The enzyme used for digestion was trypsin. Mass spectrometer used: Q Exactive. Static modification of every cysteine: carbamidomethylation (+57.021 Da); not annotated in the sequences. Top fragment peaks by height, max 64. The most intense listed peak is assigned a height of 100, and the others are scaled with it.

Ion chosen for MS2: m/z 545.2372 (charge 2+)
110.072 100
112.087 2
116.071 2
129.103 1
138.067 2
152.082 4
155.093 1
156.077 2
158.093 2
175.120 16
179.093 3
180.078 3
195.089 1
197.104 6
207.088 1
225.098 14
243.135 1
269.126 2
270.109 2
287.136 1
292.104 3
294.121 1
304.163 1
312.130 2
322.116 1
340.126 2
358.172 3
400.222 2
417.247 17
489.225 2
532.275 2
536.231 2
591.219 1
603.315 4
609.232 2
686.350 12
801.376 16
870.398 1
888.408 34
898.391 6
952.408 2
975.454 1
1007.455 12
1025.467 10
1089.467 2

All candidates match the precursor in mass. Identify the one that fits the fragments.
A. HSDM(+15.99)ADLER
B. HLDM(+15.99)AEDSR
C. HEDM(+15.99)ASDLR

Answer A: HSDM(+15.99)ADLER. The matched b and y ions number 8 for A, 2 for B and 2 for C.

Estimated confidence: 99%
Peak labels: 175.120 [y1], 304.163 [y2], 417.247 [y3], 532.275 [y4], 603.315 [y5], 952.408 [y8], 225.098 [b2], 340.126 [b3], 158.093 [y1-NH3], 287.136 [y2-NH3], 400.222 [y3-NH3], 686.350 [y6-CH4SO], 801.376 [y7-CH4SO], 888.408 [y8-CH4SO], 207.088 [b2-H2O], 322.116 [b3-H2O], 609.232 [b6-CH4SO], 197.104 [a2], 312.130 [a3], 536.231 [precursor-H2O²⁺], 1089.467 [precursor], 243.135 [int LE], 110.072 [imm. H], 112.087 [imm. R-NH3]